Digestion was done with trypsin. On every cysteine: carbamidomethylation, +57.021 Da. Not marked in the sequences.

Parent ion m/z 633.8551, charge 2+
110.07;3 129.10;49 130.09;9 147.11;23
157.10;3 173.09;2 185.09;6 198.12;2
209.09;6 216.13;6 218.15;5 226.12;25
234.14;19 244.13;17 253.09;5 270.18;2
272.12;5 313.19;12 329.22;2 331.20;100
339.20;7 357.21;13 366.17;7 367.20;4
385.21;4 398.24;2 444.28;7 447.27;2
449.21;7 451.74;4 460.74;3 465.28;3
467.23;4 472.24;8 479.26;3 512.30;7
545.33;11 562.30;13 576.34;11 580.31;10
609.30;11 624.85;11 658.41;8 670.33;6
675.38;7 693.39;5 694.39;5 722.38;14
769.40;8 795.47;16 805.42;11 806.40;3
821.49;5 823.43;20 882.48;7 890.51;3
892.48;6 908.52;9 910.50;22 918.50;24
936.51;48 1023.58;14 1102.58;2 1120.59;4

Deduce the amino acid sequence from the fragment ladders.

The precursor, m/z 633.8551 with charge state 2+, has neutral mass 1265.696 Da.

Series: y; read from: C-terminus; start: water plus a proton (19.018):
y1 147.11: +128.09 = K
y2 234.14: +87.03 = S
y3 331.20: +97.06 = P
y4 444.28: +113.08 = L/I
y5 545.33: +101.05 = T
y6 658.41: +113.08 = L/I
y7 795.47: +137.06 = H
y8 910.50: +115.03 = D
y9 1023.58: +113.08 = L/I
Whole peptide (MH+) minus the last y ion: 243.12 = possibly D + K, or R + S (order not shown)

Start at 1.007 (a proton) and follow the b series from the N-terminus:
b2 244.13: +243.12 = possibly D + K, or R + S (order not shown)
b3 357.21: +113.08 = L/I
b4 472.24: +115.03 = D
b5 609.30: +137.06 = H
b6 722.38: +113.08 = L/I
b7 823.43: +101.05 = T
b8 936.51: +113.08 = L/I
b10 1120.59: +184.08 = possibly P + S (order not shown)
Subtract the last b ion from the whole peptide (MH+, less water): 128.10 = K

Reading, N- to C-terminus: [243.12 Da]LDHLTLPSK (unresolved stretches are given as masses). Mass does not tell L from I, so L stands for either.

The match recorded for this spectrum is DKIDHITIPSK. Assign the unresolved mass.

243.12: DK, 243.122 by calculation
Peptide mass: 1265.698 Da (calculated).

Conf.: 0.99
What each peak is: 110.07 [imm H], 129.10 [y1-H2O], 130.09 [y1-NH3], 147.11 [y1], 157.10 [int. PS-CO], 185.09 [int. PS], 216.13 [a2], 226.12 [b2-H2O], 234.14 [y2], 244.13 [b2], 253.09 [int. DH], 313.19 [y3-H2O], 329.22 [a3], 331.20 [y3], 339.20 [b3-H2O], 357.21 [b3], 366.17 [int. IDH], 398.24 [y7++], 444.28 [y4], 465.28 [int. HITI], 467.23 [int. DHIT], 472.24 [b4], 479.26 [int. IDHI], 512.30 [y9++], 545.33 [y5], 576.34 [y10++], 609.30 [b5], 624.85 [parent-H2O++], 658.41 [y6], 694.39 [a6], 722.38 [b6], 795.47 [y7], 805.42 [b7-H2O], 806.40 [b7-NH3], 823.43 [b7], 892.48 [y8-H2O], 908.52 [a8], 910.50 [y8], 918.50 [b8-H2O], 936.51 [b8], 1023.58 [y9], 1102.58 [b10-H2O], 1120.59 [b10]